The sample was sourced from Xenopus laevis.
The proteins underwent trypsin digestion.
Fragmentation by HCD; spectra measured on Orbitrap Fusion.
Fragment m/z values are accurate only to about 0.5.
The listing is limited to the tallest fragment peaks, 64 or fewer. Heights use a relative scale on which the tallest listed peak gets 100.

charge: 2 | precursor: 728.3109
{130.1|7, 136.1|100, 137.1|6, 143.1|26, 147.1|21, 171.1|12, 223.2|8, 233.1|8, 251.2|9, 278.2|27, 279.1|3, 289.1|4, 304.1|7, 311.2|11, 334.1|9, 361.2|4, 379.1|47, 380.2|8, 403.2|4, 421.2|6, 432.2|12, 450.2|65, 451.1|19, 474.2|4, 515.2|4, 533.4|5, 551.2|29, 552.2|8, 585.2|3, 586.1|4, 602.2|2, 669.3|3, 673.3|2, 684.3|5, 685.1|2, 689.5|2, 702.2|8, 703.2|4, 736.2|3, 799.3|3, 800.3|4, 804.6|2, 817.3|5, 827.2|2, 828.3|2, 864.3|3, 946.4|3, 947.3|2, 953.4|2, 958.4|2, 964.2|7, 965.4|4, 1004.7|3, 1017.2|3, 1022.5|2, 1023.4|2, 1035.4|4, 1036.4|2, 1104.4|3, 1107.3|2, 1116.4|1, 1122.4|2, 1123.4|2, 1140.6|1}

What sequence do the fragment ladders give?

The precursor at m/z 728.3109 with charge 2+ has a neutral mass of 1454.607 Da.

y ladder, starting at 19.018 for water plus a proton, read from the C-terminus:
y1 147.1: +128.1 = K/Q
y2 278.2: +131.1 = M
y3 379.1: +100.9 = T
y4 450.2: +71.1 = A
y5 551.2: +101.0 = T
y ion 702.2: +151.0 = residues not identified by this step
y ion 817.3: +115.1 = D
y ion 1035.4: +218.1 = a gap that fits A + F, or A + M(+15.99), or C + D, or M + S (order open)
y ion 1122.4: +87.0 = S
The whole peptide (MH+) lies 333.2 above the last y ion, matching a gap that fits F + W, or M(+15.99) + W (order open)

With a proton (1.007) as the starting point, the b ladder from the N-terminus reads:
b2 171.1: +170.1 = a gap that fits A + V, or G + L/I (order open)
b3 334.1: +163.0 = Y
b4 421.2: +87.1 = S

Reading, N- to C-terminus: <gap 170.1>YS<gap 218.1>D<gap 151.0>TATM(K/Q) (unresolved stretches are given as masses).

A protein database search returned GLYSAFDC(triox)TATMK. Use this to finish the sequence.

170.1 = GL (calculated 170.106)
218.1 = AF (calculated 218.106)
151.0 = C(triox) (calculated 150.994)
The peptide's calculated mass is 1454.606 Da.

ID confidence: good
Annotation: 130.1 [y1-NH3]; 136.1 [Imm-Y]; 143.1 [a2]; 147.1 [y1]; 171.1 [b2]; 278.2 [y2]; 334.1 [b3]; 361.2 [y3-H2O]; 379.1 [y3]; 380.2 [y3 isotope]; 403.2 [b4-H2O]; 421.2 [b4]; 432.2 [y4-H2O]; 450.2 [y4]; 451.1 [y4 isotope]; 474.2 [b5-H2O]; 551.2 [y5]; 552.2 [y5 isotope]; 684.3 [y6-H2O]; 702.2 [y6]; 703.2 [y6 isotope]; 736.2 [b7-H2O]; 799.3 [y7-H2O]; 800.3 [y7-NH3]; 817.3 [y7]; 946.4 [y8-H2O]; 1035.4 [y9]; 1036.4 [y9 isotope]; 1104.4 [y10-H2O]; 1122.4 [y10]